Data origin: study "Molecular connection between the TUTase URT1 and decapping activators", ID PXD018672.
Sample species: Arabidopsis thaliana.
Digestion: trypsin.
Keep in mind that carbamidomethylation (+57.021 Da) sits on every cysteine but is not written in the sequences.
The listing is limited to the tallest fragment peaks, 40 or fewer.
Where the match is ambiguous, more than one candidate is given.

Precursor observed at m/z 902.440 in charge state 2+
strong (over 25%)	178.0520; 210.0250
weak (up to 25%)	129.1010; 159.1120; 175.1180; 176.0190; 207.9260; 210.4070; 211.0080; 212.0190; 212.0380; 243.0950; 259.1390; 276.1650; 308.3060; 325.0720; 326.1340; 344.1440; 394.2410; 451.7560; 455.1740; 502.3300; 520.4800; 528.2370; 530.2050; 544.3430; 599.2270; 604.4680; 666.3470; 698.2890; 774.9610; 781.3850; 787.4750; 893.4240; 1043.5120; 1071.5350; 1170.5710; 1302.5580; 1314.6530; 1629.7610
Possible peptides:
#1 [Acetyl]-AETEGSVADDRELITR, probability 99%
Elemental formula: C73H122N22O31; Monoisotopic mass: 1802.8646 Da; Matched intensity: 34%; Cleavages seen: 8 of 15; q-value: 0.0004
Interpreted peaks: y1 (175.1180); y9-NH3 (1071.5350); y6 (787.4750); y12-NH3 (1314.6530); y4 (502.3300); b3 (344.1440); y12++ (666.3470); b4-H2O (455.1740); b2 (243.0950); y14++ (781.3850); b3-H2O (326.1340); b5 (530.2050); b7-H2O (698.2890); parent-H2O++ (893.4240); b15 (1629.7610); b12 (1302.5580); b6-H2O (599.2270); y2-NH3 (259.1390); y2 (276.1650)